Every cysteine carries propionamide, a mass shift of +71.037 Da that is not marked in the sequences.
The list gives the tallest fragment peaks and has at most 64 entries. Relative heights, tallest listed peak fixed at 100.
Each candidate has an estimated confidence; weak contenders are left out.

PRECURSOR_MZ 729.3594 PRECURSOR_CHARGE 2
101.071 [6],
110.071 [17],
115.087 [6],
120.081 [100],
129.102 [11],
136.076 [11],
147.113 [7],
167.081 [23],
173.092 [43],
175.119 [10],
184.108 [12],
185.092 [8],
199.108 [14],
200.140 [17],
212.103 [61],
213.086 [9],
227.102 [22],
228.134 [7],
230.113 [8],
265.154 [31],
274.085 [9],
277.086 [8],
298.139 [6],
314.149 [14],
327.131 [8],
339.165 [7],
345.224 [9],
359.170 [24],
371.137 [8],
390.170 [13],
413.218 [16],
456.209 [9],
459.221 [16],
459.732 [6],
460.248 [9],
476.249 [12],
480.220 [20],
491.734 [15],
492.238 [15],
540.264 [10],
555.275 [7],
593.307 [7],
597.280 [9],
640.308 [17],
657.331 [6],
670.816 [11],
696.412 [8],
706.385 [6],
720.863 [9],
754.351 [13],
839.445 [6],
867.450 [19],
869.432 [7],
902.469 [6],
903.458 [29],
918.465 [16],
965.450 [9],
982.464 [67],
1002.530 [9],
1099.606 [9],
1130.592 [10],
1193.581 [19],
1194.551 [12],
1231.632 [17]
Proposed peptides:
  M(+15.99)ELLHNIDPNFV - secure
Elemental formula: C65H100N16O20S
Monoisotopic mass: 1456.7021 Da
Matched intensity: 49%
Bonds covered: 9 of 11
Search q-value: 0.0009
Protein match: ARSB protein (ARSB, A6QLZ3)
Species: Bos taurus
Neutral mass: 1456.704 Da
Assigned peaks:
| m/z | ion |
|---|---|
| 265.154 | y2 |
| 476.249 | y4 |
| 277.086 | b2 |
| 390.170 | b3 |
| 640.308 | b5 |
| 754.351 | b6 |
| 867.450 | b7 |
| 982.464 | b8 |
| 491.734 | b8++ |
| 540.264 | b9++ |
| 1193.581 | b10 |
| 597.280 | b10++ |
| 670.816 | b11++ |
| 459.221 | y4-NH3 |
| 213.086 | b2-CH4SO |
| 918.465 | b8-CH4SO |
| 965.450 | b8-NH3 |
| 839.445 | a7 |
| 327.131 | DPN internal |
| 359.170 | PNF internal |
| 480.220 | HNID internal |
| 110.071 | immonium H |
| 120.081 | immonium F |
| 492.238 | b8++ isotope |

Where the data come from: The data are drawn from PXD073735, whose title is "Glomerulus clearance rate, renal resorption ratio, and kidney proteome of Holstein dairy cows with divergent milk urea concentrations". Derived from Bos taurus. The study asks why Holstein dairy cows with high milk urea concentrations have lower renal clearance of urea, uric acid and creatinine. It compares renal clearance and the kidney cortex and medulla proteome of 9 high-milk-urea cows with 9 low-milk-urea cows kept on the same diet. Recorded for this sample: strain: German Holstein; material: kidney cortex and medulla; medium: total mixed ration, 15% crude protein. Proteolytic enzyme: trypsin. The experiment used Q Exactive HF as its mass spectrometer.